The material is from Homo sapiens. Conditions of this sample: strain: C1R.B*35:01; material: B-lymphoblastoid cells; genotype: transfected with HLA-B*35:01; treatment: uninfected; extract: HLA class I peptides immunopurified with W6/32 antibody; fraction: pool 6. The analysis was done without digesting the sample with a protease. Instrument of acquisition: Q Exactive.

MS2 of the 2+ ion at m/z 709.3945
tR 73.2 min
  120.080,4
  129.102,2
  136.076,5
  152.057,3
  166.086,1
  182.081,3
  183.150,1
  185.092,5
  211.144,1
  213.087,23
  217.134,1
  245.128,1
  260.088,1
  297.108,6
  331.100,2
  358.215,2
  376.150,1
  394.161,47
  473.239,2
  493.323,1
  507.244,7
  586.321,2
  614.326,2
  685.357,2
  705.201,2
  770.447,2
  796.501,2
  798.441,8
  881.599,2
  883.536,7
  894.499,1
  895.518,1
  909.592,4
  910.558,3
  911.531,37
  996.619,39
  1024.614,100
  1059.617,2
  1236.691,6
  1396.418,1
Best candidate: DGSVVRALLLPDY
Confidence in the match: 99%
Modified residues: none
Elemental formula: C64H104N16O20
Precursor error: +9.3 ppm
Bonds covered: 9 of 12
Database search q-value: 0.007
Precursor neutral mass: 1416.774 Da
Order taken from the database: D1-S3, V5-R6
Peak annotations: y1 +Y at 182.081 | y2 +D at 297.108 | y3 +P at 394.161 | y4 +L at 507.244 | y9 at 1059.617 | b3 +DGS at 260.088 | b6 +VVR at 614.326 | b7 +A at 685.357 | b8 +L at 798.441 | b9 +L at 911.531 | b10 +L at 1024.614 | b12 +PD at 1236.691 | y3-18 at 376.150 | b9-17 at 894.499 | a8 at 770.447 | a9 at 883.536 | a10 at 996.619 | int. LP-28 at 183.150 | int. PD-28 at 185.092 | int. LP at 211.144 | int. PD at 213.087 | immonium Y at 136.076